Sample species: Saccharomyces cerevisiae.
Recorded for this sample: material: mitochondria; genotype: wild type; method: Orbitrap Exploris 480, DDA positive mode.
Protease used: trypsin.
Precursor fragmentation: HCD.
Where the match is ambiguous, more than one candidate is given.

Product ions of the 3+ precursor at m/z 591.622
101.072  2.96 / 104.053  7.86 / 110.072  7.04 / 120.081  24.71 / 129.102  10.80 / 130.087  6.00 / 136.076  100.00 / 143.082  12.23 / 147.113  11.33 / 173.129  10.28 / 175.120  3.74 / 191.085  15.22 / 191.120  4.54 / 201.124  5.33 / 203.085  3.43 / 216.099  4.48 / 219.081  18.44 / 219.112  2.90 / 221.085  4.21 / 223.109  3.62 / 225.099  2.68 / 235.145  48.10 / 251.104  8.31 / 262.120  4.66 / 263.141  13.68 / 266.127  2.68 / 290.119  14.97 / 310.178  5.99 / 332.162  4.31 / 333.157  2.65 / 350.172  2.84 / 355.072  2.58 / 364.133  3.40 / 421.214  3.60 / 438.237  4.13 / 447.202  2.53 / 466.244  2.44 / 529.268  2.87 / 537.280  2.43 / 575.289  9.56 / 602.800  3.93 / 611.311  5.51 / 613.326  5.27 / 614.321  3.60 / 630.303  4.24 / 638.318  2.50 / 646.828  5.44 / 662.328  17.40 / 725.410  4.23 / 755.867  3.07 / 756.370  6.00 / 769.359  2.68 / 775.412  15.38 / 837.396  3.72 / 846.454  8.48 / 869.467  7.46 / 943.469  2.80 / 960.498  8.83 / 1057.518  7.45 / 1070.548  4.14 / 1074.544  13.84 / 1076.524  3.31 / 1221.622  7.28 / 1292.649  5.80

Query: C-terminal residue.
Lysine [K].

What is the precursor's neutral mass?
In daltons, 1771.844, from (m/z − 1.00728) × 3.

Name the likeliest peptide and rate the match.
VYSMAFNNALSHQYK
Certainty: high
Not ruled out: -

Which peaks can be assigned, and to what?
imm. Y 136.076
a2 235.145
imm. F 120.081
internal-SM 219.081
y5 662.328
y6 775.412
internal-SM-CO 191.085
internal-SMA 290.119
y9 1074.544
b2 263.141
y1 147.113
y1-H2O 129.102
internal-LS-CO 173.129
y4 575.289
y8 960.498
y7 846.454
internal-YS 251.104
imm. M 104.053
y9-NH3 1057.518
y10 1221.622
imm. H 110.072
y1-NH3 130.087
y2 310.178
y11 1292.649
y10^2+ 611.311
y11^2+ 646.828
internal-LS 201.124
internal-FN 262.120
b3-H2O 332.162
y3 438.237
y10-NH3^2+ 602.800
y14^2+ 837.396
internal-YS-CO 223.109
y3-NH3 421.214
internal-MA 203.085
y13^2+ 755.867
imm. Q 101.072
y9-NH3^2+ 529.268
b3 350.172
y8-NH3 943.469
internal-SH 225.099
internal-HQ 266.127
internal-AFN 333.157
internal-AFNN 447.202
y11-NH3^2+ 638.318
internal-LSHQ 466.244

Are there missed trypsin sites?
No site was missed.

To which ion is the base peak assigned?
At m/z 136.076 the ion is imm. Y, which denotes the immonium ion of tyrosine.

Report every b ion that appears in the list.
b2 and b3.